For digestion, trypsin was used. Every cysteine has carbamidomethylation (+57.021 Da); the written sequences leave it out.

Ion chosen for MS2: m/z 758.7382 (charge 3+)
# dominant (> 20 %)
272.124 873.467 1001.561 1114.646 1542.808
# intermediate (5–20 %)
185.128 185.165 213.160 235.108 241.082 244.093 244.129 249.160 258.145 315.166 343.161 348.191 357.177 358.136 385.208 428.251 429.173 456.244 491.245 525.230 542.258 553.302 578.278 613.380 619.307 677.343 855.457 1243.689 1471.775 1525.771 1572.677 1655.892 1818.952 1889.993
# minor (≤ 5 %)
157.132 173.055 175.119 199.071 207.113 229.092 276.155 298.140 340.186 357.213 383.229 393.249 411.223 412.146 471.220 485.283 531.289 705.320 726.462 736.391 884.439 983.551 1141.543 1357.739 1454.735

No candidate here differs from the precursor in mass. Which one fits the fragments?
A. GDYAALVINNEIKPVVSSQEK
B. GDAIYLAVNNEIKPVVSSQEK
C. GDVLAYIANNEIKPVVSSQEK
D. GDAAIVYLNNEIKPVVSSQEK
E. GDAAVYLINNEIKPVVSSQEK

C, namely GDVLAYIANNEIKPVVSSQEK.

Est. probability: 0.99
Peaks accounted for:
157.13	internal LA-28
173.06	b2
185.13	internal LA
185.17	internal VL-28
207.11	internal AY-28
213.16	internal VL
229.09	internal NN
235.11	internal AY
244.09	internal NE
244.13	a3
258.15	y2-18
272.12	b3
276.16	y2
348.19	internal LAY
357.18	internal NEI
357.21	a4
358.14	internal NNE
383.23	internal PVVS
385.21	b4
428.25	a5
429.17	internal ANNE
456.24	b5
471.22	internal NNEI
491.25	y4
578.28	y5
619.31	b6
677.34	y6
736.39	y13(2+)
855.46	y8-18
873.47	y8
983.55	y9-18
1001.56	y9
1114.65	y10
1243.69	y11
1357.74	y12
1454.74	y13-17
1471.78	y13
1525.77	y14-17
1542.81	y14
1655.89	y15
1818.95	y16
1889.99	y17